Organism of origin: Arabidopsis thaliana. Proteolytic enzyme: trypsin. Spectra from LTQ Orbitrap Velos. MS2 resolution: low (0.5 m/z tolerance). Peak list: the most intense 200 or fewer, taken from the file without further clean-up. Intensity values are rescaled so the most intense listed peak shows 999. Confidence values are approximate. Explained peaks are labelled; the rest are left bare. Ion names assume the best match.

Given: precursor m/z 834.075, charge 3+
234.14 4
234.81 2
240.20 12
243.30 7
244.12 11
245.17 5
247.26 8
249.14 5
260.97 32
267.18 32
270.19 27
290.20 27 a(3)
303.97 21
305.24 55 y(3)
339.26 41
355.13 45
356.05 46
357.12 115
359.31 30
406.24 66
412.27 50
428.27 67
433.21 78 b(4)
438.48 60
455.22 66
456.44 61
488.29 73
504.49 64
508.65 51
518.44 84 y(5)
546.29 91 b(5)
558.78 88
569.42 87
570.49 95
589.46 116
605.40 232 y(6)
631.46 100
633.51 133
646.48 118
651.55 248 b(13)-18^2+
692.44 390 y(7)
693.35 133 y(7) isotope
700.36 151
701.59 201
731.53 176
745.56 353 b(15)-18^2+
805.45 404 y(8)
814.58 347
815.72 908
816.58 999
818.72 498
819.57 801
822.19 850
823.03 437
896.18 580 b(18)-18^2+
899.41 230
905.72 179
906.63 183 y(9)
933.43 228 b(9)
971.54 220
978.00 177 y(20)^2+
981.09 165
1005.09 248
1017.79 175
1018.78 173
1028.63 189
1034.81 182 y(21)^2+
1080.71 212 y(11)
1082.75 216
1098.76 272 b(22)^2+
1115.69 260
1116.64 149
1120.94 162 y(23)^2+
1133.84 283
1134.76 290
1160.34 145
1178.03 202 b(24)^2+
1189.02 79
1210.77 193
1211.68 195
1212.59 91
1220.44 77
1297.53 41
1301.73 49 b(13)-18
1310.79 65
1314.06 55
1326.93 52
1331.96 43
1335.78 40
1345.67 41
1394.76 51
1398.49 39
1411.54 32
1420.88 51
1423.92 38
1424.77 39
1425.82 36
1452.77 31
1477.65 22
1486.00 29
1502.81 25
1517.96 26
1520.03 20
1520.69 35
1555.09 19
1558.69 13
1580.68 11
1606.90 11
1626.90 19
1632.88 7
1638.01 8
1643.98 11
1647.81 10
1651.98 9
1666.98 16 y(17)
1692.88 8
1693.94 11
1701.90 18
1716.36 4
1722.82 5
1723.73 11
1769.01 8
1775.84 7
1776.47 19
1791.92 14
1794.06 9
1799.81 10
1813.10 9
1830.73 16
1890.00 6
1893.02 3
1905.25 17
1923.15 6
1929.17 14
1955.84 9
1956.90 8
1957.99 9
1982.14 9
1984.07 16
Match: [Delta:H(2)C(2)]-M[Oxidation]SGDLSSNVTVSVTSSTISSNVASK, probability 90%
Modifications: an acetaldehyde adduct on the N-terminus and oxidation on M1
Bond coverage: 13 of 24
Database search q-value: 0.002
Protein: Keratin, type II cytoskeletal 2 epidermal (KRT2, P35908)
Taxon: Homo sapiens
Residues whose order the peaks leave open: M1-S2, G3-D4, S6-N8, T10-T14, N21-V22, A23-S24